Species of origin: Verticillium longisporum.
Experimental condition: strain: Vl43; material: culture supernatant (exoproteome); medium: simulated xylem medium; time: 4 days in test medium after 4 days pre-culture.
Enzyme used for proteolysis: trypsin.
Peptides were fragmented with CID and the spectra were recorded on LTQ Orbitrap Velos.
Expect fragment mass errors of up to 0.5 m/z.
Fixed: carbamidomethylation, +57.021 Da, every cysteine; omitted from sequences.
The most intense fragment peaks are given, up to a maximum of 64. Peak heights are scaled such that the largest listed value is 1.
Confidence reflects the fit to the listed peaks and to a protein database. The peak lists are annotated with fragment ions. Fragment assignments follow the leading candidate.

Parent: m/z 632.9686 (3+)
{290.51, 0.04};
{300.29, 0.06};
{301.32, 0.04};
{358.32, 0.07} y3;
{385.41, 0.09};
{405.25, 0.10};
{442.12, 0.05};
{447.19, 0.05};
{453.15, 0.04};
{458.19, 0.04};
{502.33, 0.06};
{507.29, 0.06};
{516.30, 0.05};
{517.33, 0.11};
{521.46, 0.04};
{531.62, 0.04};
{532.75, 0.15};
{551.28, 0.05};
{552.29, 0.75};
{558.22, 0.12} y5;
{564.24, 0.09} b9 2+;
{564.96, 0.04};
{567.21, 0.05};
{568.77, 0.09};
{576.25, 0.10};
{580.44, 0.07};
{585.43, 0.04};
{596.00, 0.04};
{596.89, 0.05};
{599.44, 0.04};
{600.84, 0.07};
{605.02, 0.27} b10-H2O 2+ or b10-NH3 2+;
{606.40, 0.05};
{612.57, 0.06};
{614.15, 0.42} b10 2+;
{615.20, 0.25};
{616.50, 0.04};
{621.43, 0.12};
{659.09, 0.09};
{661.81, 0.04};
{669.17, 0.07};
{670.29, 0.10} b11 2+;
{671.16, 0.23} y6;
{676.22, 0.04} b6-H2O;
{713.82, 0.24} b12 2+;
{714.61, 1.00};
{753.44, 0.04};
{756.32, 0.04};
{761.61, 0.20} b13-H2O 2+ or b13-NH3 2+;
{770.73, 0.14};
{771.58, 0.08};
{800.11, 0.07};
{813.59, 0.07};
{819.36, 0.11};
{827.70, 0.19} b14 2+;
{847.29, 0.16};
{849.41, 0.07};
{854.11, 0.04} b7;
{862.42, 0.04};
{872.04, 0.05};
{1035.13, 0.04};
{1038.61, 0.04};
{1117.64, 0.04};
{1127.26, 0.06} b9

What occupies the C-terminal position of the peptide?
Lysine, K.

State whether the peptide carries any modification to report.
Nope.

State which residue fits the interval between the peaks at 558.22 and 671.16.
gap=112.94; residue=leucine or isoleucine (L/I); residue mass=113.08

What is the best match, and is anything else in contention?
1. DSQHEPCWSVISLNPK - 0.99

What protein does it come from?
EGF-like domain-containing protein (BN1708_013074, A0A0G4MKD8), residues 49 to 64 (other genes whose proteins hold it: 1).

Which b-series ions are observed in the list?
b7, b9, b10, b11, b12 and b14.